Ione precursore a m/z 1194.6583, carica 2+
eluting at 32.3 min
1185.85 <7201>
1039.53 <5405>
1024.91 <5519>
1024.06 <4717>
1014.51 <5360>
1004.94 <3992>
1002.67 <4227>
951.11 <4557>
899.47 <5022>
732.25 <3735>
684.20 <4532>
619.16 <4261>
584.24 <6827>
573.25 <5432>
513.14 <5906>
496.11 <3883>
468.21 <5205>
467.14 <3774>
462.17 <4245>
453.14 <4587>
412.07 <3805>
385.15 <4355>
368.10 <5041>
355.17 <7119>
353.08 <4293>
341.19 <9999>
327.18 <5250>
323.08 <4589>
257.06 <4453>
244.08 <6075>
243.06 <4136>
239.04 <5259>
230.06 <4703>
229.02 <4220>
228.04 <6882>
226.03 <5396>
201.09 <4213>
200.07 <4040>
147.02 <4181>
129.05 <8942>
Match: KIQTLVETNLFSDALAASIEPK
Match confidence: 0.90
Modifications: none
Molecular formula: C107H178N26O35
Theoretical neutral mass: 2387.2948 Da
Mass error: +3.0 ppm
Cleavages seen: 6 of 21
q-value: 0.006
Source protein: PNUTSDm protein (PNUTS, Q70HU3)
Species: Drosophila melanogaster
Neutral mass: 2387.302 Da
Ion assignments:
1185.85 <7201> <p-H2O++>
1039.53 <5405> <?>
1024.91 <5519> <?>
1024.06 <4717> <?>
1014.51 <5360> <y10>
1004.94 <3992> <?>
1002.67 <4227> <?>
951.11 <4557> <?>
899.47 <5022> <y9>
732.25 <3735> <?>
684.20 <4532> <?>
619.16 <4261> <?>
584.24 <6827> <b5>
573.25 <5432> <y5>
513.14 <5906> <?>
496.11 <3883> <?>
468.21 <5205> <?>
467.14 <3774> <?>
462.17 <4245> <?>
453.14 <4587> <?>
412.07 <3805> <?>
385.15 <4355> <?>
368.10 <5041> <?>
355.17 <7119> <?>
353.08 <4293> <?>
341.19 <9999> <?>
327.18 <5250> <?>
323.08 <4589> <?>
257.06 <4453> <?>
244.08 <6075> <y2>
243.06 <4136> <?>
239.04 <5259> <?>
230.06 <4703> <?>
229.02 <4220> <?>
228.04 <6882> <?>
226.03 <5396> <?>
201.09 <4213> <?>
200.07 <4040> <?>
147.02 <4181> <y1>
129.05 <8942> <y1-H2O>

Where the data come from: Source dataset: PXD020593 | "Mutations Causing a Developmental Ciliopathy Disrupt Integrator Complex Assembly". The study covers Drosophila melanogaster and Homo sapiens. The peptides result from digestion with trypsin. The data come from Orbitrap Fusion. Expect fragment mass errors of up to 0.5 m/z.